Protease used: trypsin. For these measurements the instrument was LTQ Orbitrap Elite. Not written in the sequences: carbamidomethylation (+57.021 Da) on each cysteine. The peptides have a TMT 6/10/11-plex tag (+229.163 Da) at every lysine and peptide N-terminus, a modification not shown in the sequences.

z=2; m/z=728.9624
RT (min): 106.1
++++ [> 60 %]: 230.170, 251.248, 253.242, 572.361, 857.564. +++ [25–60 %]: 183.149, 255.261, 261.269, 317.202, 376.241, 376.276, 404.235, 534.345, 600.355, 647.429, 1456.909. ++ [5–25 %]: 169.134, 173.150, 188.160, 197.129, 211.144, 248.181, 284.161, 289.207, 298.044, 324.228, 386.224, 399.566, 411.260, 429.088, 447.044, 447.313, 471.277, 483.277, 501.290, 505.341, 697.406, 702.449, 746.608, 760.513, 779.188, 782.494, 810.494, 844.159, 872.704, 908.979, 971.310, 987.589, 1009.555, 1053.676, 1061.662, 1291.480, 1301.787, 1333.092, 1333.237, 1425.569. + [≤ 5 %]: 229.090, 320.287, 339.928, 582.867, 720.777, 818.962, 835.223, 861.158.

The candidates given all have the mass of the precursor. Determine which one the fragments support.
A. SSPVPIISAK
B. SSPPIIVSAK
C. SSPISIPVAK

A, peptide SSPVPIISAK. Totals of matched b and y ions: 12 for A, 7 for B and 6 for C.

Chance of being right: 0.99
Identified fragments:
whole tag	230.170
int SPV	284.161
a1	289.207
b1	317.202
int PII	324.228
a2	376.241
y1	376.276
b2-H2O	386.224
b2	404.235
int PIIS	411.260
y2	447.313
b3-H2O	483.277
b3	501.290
y3	534.345
a4	572.361
b4	600.355
y4	647.429
b5	697.406
y5	760.513
a6	782.494
b6	810.494
y6	857.564
parent	1456.909